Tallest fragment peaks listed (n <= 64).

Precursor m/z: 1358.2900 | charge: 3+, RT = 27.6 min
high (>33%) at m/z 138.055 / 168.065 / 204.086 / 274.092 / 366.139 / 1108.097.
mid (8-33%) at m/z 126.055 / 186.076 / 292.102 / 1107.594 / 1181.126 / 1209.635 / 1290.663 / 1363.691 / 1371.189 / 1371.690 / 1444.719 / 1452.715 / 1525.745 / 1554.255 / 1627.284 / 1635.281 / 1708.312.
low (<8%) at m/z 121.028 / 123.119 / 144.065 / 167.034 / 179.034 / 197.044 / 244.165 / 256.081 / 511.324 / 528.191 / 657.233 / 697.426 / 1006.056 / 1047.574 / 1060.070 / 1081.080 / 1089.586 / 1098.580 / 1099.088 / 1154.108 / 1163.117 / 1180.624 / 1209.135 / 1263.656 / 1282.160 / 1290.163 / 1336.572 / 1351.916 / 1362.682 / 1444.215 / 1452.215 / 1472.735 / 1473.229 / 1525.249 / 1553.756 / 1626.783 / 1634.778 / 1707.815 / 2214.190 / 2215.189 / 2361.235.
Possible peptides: no reliable match

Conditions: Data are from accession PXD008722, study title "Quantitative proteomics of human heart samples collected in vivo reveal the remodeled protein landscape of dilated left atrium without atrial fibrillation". The sample is from Homo sapiens. Sample conditions: material: right atrium biopsy; clinical group: mitral valve regurgitation; fraction: 5. Cleaved with trypsin. Peptides were fragmented with HCD and the spectra were recorded on Q Exactive.